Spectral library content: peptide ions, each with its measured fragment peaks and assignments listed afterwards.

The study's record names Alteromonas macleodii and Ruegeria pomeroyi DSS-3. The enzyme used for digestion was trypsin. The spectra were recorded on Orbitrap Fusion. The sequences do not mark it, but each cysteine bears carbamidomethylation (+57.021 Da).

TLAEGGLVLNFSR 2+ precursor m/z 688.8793
#1 {187.144, 100} [a2]
#2 {962.540, 58} [y9]
#3 {215.139, 56} [b2]
#4 {1162.620, 56} [y11]
#5 {1091.583, 33} [y10]
#6 {636.345, 31} [y5]
#7 {175.119, 28} [y1]
#8 {735.413, 28} [y6]
#9 {157.133, 26} [LA-CO internal]
#10 {185.128, 26} [LA internal]
#11 {765.318, 18}
#12 {650.292, 17}
#13 {905.521, 17} [y8]
#14 {891.905, 16}
#15 {286.176, 15} [b3]
#16 {523.261, 15} [y4]
#17 {233.165, 14}
#18 {878.403, 14}
#19 {941.439, 12}
#20 {201.087, 12} [AE internal]
#21 {1114.443, 11}
#22 {232.140, 11}
#23 {199.180, 10}
#24 {805.882, 9}
#25 {848.500, 9} [y7]
#26 {991.486, 8}
#27 {244.093, 8} [EGG internal]
#28 {171.149, 7}
#29 {173.092, 7} [AE-CO internal]
#30 {199.144, 7}
#31 {219.113, 7}
#32 {910.364, 6}
#33 {191.118, 6}
#34 {924.399, 6}
#35 {511.250, 6} [b6-H2O]
#36 {185.164, 6} [LV-CO internal]
#37 {261.160, 5}
#38 {228.134, 5} [LN internal]
#39 {290.149, 5}
#40 {158.092, 5} [y1-NH3]
#41 {409.219, 5} [y3]
#42 {1062.522, 5}
#43 {262.151, 5} [y2]
#44 {1134.505, 5}
#45 {159.091, 5}
#46 {343.162, 5}
#47 {522.233, 5}
#48 {258.108, 5} [AEG internal]
#49 {361.198, 4}
#50 {722.324, 4}
#51 {795.328, 4}
#52 {213.160, 4} [LV internal]
#53 {664.289, 4}
#54 {462.232, 4} [LNFS internal]
#55 {400.219, 4}
#56 {311.171, 4}
#57 {633.265, 4}
#58 {227.102, 4}
#59 {932.426, 4}
#60 {961.501, 4}
#61 {391.194, 3}
#62 {908.403, 3}
#63 {1073.578, 3} [y10-H2O]
#64 {911.356, 3}
#65 {339.165, 3}
#66 {268.165, 3} [b3-H2O]
#67 {863.386, 3}
#68 {227.175, 3}
#69 {315.129, 3} [AEGG internal]
#70 {327.202, 3} [VLN internal]
#71 {788.823, 3}
#72 {770.359, 3}
#73 {832.321, 3}
#74 {428.217, 3}
#75 {318.180, 3}
#76 {1133.517, 3}
#77 {245.126, 3} [y2-NH3]
#78 {284.197, 3}
#79 {624.336, 3} [b7-H2O]
#80 {197.128, 3} [b2-H2O]
#81 {506.235, 3} [y4-NH3]
#82 {171.112, 3} [GL internal]
#83 {832.841, 3}
#84 {945.515, 3} [y9-NH3]
#85 {226.118, 3}
#86 {527.280, 3}
#87 {272.125, 3}
#88 {456.243, 3}
#89 {315.166, 2}
#90 {591.289, 2}
#91 {201.123, 2}
#92 {187.108, 2}
#93 {187.073, 2} [EG internal]
#94 {169.134, 2}
#95 {482.262, 2}
#96 {299.170, 2}
#97 {155.081, 2}
#98 {438.237, 2}
#99 {1145.599, 2} [y11-NH3]
#100 {614.354, 2}
Est. probability: 99%

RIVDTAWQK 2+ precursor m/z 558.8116
#1 {656.372, 100} [b6]
#2 {159.092, 88} [W immonium]
#3 {842.451, 64} [b7]
#4 {484.288, 55} [b4]
#5 {814.456, 52} [a7]
#6 {258.144, 46} [y2-NH3]
#7 {1037.519, 31}
#8 {970.509, 26} [b8]
#9 {628.377, 25} [a6]
#10 {257.160, 24} [y2-H2O]
#11 {715.380, 22}
#12 {585.328, 19}
#13 {550.299, 19} [precursor-NH3^2]
#14 {175.119, 17}
#15 {714.378, 17}
#16 {942.511, 17} [y8-H2O]
#17 {240.134, 16}
#18 {275.171, 15} [y2]
#19 {187.086, 14}
#20 {841.454, 11}
#21 {152.057, 10}
#22 {612.345, 10}
#23 {633.335, 10} [y5]
#24 {157.133, 10}
#25 {584.391, 10}
#26 {171.113, 10}
#27 {239.150, 9}
#28 {461.251, 9} [y3]
#29 {944.454, 9}
#30 {298.115, 8}
#31 {467.264, 8} [b4-NH3]
#32 {315.144, 8} [WQ internal]
#33 {809.427, 8}
#34 {225.171, 7}
#35 {639.348, 7} [b6-NH3]
#36 {272.172, 7}
#37 {988.525, 7}
#38 {888.431, 7}
#39 {204.113, 7}
#40 {276.065, 6}
#41 {161.092, 6}
#42 {644.335, 6}
#43 {567.323, 6} [b5-H2O]
#44 {578.785, 6}
#45 {519.262, 6}
#46 {522.316, 6}
#47 {940.467, 6}
#48 {202.082, 6}
#49 {945.471, 5}
#50 {189.087, 5}
#51 {859.480, 5}
#52 {541.308, 5}
#53 {157.108, 5}
#54 {460.251, 5}
#55 {493.244, 5}
#56 {369.260, 5} [b3]
#57 {798.444, 4}
#58 {813.468, 4}
#59 {797.430, 4}
#60 {638.363, 4} [b6-H2O]
#61 {738.387, 4}
#62 {456.294, 4} [a4]
#63 {185.128, 4}
#64 {358.193, 4}
#65 {421.728, 4} [b7^2]
#66 {170.060, 4}
#67 {713.393, 4}
#68 {385.254, 4}
#69 {426.214, 4}
#70 {201.105, 4}
#71 {171.076, 4}
#72 {412.303, 4}
#73 {568.318, 4}
#74 {825.424, 4} [b7-NH3]
#75 {183.149, 4}
#76 {830.410, 3} [y7-NH3]
#77 {616.307, 3} [y5-NH3]
#78 {617.319, 3}
#79 {452.224, 3}
#80 {783.387, 3}
#81 {587.794, 3}
#82 {341.264, 3} [a3]
#83 {222.124, 3}
#84 {213.123, 3}
#85 {157.097, 3}
#86 {158.092, 3}
#87 {386.289, 3}
#88 {424.231, 3}
#89 {866.421, 3}
#90 {230.078, 3}
#91 {697.479, 3}
#92 {812.519, 3}
#93 {153.102, 3}
#94 {255.145, 3}
#95 {946.492, 3}
#96 {541.784, 3}
#97 {855.391, 3}
#98 {253.165, 3} [b2-NH3]
#99 {251.150, 3}
#100 {218.150, 3}
Est. probability: 99%

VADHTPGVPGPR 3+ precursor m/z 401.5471
#1 {426.246, 100} [y4]
#2 {213.627, 39} [y4^2]
#3 {329.193, 39} [y3]
#4 {175.119, 38} [y1]
#5 {475.263, 21}
#6 {678.320, 21} [b7]
#7 {524.246, 20} [b5]
#8 {360.235, 17}
#9 {409.219, 16} [y4-NH3]
#10 {591.311, 14}
#11 {272.172, 14} [y2]
#12 {155.082, 12} [PG internal]
#13 {185.165, 12}
#14 {660.309, 12} [b7-H2O]
#15 {574.331, 12}
#16 {255.145, 11} [y2-NH3]
#17 {679.388, 10} [y7]
#18 {387.693, 10}
#19 {312.166, 9} [y3-NH3]
#20 {231.113, 9}
#21 {589.276, 9}
#22 {253.093, 8} [DH internal]
#23 {425.177, 7} [ADHT internal]
#24 {423.198, 7} [b4]
#25 {686.326, 7}
#26 {388.189, 7}
#27 {172.108, 7}
#28 {239.113, 6} [HT internal]
#29 {395.203, 6} [a4]
#30 {158.092, 6} [y1-NH3]
#31 {506.236, 6} [b5-H2O]
#32 {180.621, 6}
#33 {413.252, 6}
#34 {437.228, 5}
#35 {590.337, 5}
#36 {324.130, 5} [ADH internal]
#37 {195.088, 5}
#38 {269.161, 5}
#39 {212.139, 5}
#40 {354.140, 5} [DHT internal]
#41 {480.215, 4}
#42 {446.191, 4}
#43 {384.186, 4}
#44 {458.234, 4}
#45 {680.402, 4}
#46 {545.257, 4}
#47 {496.244, 4}
#48 {364.196, 4}
#49 {803.360, 4}
#50 {389.249, 4}
#51 {225.098, 4} [DH-CO internal]
#52 {258.156, 4}
#53 {579.244, 3}
#54 {213.160, 3}
#55 {690.380, 3}
#56 {451.226, 3}
#57 {687.432, 3}
#58 {632.313, 3}
#59 {407.165, 3}
#60 {314.183, 3}
#61 {230.128, 3}
#62 {186.090, 3}
#63 {343.667, 3}
#64 {679.307, 3}
#65 {650.324, 3} [a7]
#66 {375.205, 3}
#67 {385.257, 3}
#68 {294.156, 3}
#69 {197.128, 3} [VP internal]
#70 {578.290, 3}
#71 {171.113, 3} [b2]
#72 {306.120, 3}
#73 {378.728, 3}
#74 {517.774, 3}
#75 {366.200, 3}
#76 {478.241, 3}
#77 {668.372, 3}
#78 {553.288, 3}
#79 {336.129, 3} [DHT-H2O internal]
#80 {514.299, 3}
#81 {665.314, 3}
#82 {393.185, 3} [HTPG internal]
#83 {325.667, 3}
#84 {534.269, 2}
#85 {759.375, 2} [b8-H2O]
#86 {450.249, 2} [y9-H2O^2]
#87 {258.124, 2}
#88 {532.255, 2}
#89 {252.109, 2}
#90 {780.434, 2} [y8]
#91 {731.380, 2}
#92 {215.114, 2}
#93 {167.093, 2}
#94 {556.322, 2}
#95 {498.308, 2}
#96 {479.221, 2}
#97 {235.083, 2}
#98 {457.250, 2}
#99 {358.217, 2}
#100 {451.719, 2}
Est. probability: 99%

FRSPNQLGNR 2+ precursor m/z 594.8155
#1 {175.119, 100} [y1]
#2 {938.456, 89}
#3 {809.414, 74}
#4 {252.109, 55}
#5 {587.296, 50}
#6 {287.150, 47} [b2-NH3]
#7 {885.453, 46} [y8]
#8 {586.302, 42} [precursor-NH3^2]
#9 {798.423, 41} [y7]
#10 {694.386, 40}
#11 {538.262, 38}
#12 {1016.500, 35}
#13 {192.077, 33}
#14 {234.098, 30}
#15 {329.157, 26} [y3-NH3]
#16 {158.092, 22} [y1-NH3]
#17 {381.151, 19}
#18 {304.174, 18} [b2]
#19 {862.462, 16}
#20 {701.367, 15} [y6]
#21 {585.808, 14} [precursor-H2O^2]
#22 {346.182, 14} [y3]
#23 {391.206, 13} [b3]
#24 {1014.510, 13} [b9]
#25 {573.796, 13}
#26 {1034.511, 13}
#27 {224.114, 13}
#28 {152.056, 13}
#29 {730.359, 12} [b6]
#30 {577.772, 12}
#31 {267.108, 12}
#32 {496.178, 11}
#33 {579.809, 11}
#34 {513.259, 11}
#35 {566.767, 11}
#36 {602.301, 11} [b5]
#37 {920.442, 11}
#38 {943.484, 11}
#39 {549.255, 10}
#40 {520.253, 10}
#41 {272.134, 9} [y2-NH3]
#42 {1032.526, 9}
#43 {815.447, 9} [a7]
#44 {459.266, 9} [y4]
#45 {399.714, 9} [y7^2]
#46 {239.114, 9}
#47 {353.155, 8}
#48 {157.133, 8}
#49 {521.280, 8} [y9^2]
#50 {843.450, 8} [b7]
#51 {157.108, 7} [y1-H2O]
#52 {288.203, 7}
#53 {1024.512, 7} [y9-NH3]
#54 {185.128, 5}
#55 {443.232, 5} [y8^2]
#56 {246.156, 5}
#57 {229.130, 5}
#58 {577.292, 5}
#59 {731.350, 5}
#60 {430.278, 5}
#61 {226.155, 5}
#62 {756.402, 5}
#63 {312.132, 5}
#64 {901.470, 5}
#65 {942.472, 4}
#66 {765.368, 4}
#67 {173.092, 4}
#68 {662.345, 4}
#69 {249.098, 4}
#70 {786.440, 4}
#71 {529.262, 4}
#72 {900.463, 4} [b8]
#73 {212.103, 4}
#74 {781.389, 4} [y7-NH3]
#75 {814.448, 4}
#76 {372.259, 4}
#77 {844.443, 4}
#78 {342.212, 4}
#79 {591.312, 4}
#80 {569.286, 4}
#81 {578.281, 4}
#82 {195.088, 4}
#83 {733.338, 4}
#84 {360.149, 4}
#85 {374.180, 4} [b3-NH3]
#86 {442.237, 4} [y4-NH3]
#87 {867.440, 4} [y8-H2O]
#88 {512.767, 4} [y9-NH3^2]
#89 {1025.530, 3}
#90 {167.092, 3}
#91 {914.475, 3}
#92 {713.326, 3} [b6-NH3]
#93 {684.412, 3}
#94 {185.164, 3}
#95 {568.776, 3}
#96 {258.145, 3}
#97 {341.145, 3}
#98 {161.059, 3}
#99 {159.076, 3}
#100 {290.051, 3}
Est. probability: 99%

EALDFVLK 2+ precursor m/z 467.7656
#1 {260.196, 100} [y2]
#2 {621.359, 99} [y5]
#3 {506.333, 59} [y4]
#4 {155.081, 54}
#5 {263.102, 51} [DF internal]
#6 {362.170, 50} [DFV internal]
#7 {411.187, 48} [b4-H2O]
#8 {173.092, 38} [a2]
#9 {359.264, 35} [y3]
#10 {734.443, 34} [y6]
#11 {229.118, 29} [LD internal]
#12 {183.076, 29} [b2-H2O]
#13 {376.186, 29} [LDF internal]
#14 {235.107, 26} [DF-CO internal]
#15 {296.160, 20} [b3-H2O]
#16 {247.143, 19} [FV internal]
#17 {365.181, 18}
#18 {475.254, 16} [LDFV internal]
#19 {201.087, 15} [b2]
#20 {242.186, 14} [y2-H2O]
#21 {219.149, 14} [FV-CO internal]
#22 {268.165, 12}
#23 {201.123, 10} [LD-CO internal]
#24 {157.133, 9} [AL-CO internal]
#25 {183.112, 9}
#26 {447.264, 7}
#27 {558.255, 7} [b5-H2O]
#28 {603.349, 7} [y5-H2O]
#29 {383.192, 7}
#30 {185.164, 7} [VL-CO internal]
#31 {805.481, 6} [y7]
#32 {300.154, 5} [ALD internal]
#33 {530.260, 5}
#34 {429.250, 5}
#35 {213.159, 4} [VL internal]
#36 {604.342, 4}
#37 {185.128, 3} [AL internal]
#38 {367.724, 3} [y6^2]
#39 {316.164, 3}
#40 {360.226, 3} [FVL internal]
#41 {631.344, 3}
#42 {611.317, 3}
#43 {330.181, 3}
#44 {243.168, 3} [y2-NH3]
#45 {344.160, 2}
#46 {334.176, 2}
#47 {546.291, 2}
#48 {317.146, 2}
#49 {342.202, 2}
#50 {252.097, 2}
#51 {744.429, 2}
#52 {716.431, 2} [y6-H2O]
#53 {512.249, 2}
#54 {419.230, 2}
#55 {560.342, 2}
#56 {588.340, 2}
#57 {489.271, 1}
#58 {348.192, 1}
#59 {433.205, 1}
#60 {457.245, 1}
#61 {243.193, 1}
#62 {197.165, 1}
#63 {513.233, 1}
#64 {270.181, 1}
#65 {630.312, 1}
#66 {159.091, 1}
#67 {225.159, 1}
#68 {398.207, 1}
#69 {518.300, 1}
#70 {260.088, 1}
#71 {175.086, 1}
Est. probability: 99%